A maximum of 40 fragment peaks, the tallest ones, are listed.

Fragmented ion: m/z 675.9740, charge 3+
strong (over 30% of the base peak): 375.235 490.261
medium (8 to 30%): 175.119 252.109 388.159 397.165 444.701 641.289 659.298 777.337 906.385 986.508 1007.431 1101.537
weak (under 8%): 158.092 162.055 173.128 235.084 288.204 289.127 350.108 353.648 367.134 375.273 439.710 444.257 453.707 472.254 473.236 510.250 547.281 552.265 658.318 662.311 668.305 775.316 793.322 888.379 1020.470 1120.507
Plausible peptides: {"HGSGHTESILTEN(deam)DATAER": "very high, 99%"}
PTMs: deamidation on N13; Theoretical neutral mass: 2024.9035 Da; Share of listed intensity explained: 35%; Source protein: Gamma-glutamyl phosphate reductase (proA, A1BAM3); Species: Paracoccus denitrificans; Precursor neutral mass: 2024.900 Da
Matched peaks: y1 = 175.119, y5 = 547.281, y6 = 662.311, y7 = 777.337, y8 = 906.385, y9 = 1007.431, y10 = 1120.507, b6^2+ = 289.127, b7^2+ = 353.648, b8 = 793.322, b8^2+ = 397.165, b9^2+ = 453.707, b10^2+ = 510.250, y1-NH3 = 158.092, b8-H2O = 775.316, b8-H2O^2+ = 388.159, b9-H2O^2+ = 444.701

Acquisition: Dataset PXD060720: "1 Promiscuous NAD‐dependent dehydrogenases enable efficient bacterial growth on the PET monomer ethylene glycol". The biological source of the sample is Paracoccus denitrificans SD1. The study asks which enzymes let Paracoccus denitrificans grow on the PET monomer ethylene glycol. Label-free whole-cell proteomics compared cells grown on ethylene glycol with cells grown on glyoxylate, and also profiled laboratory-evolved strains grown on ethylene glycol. Digestion protease: trypsin. The fragmentation method was HCD, and the measurements were made on Orbitrap Exploris 480.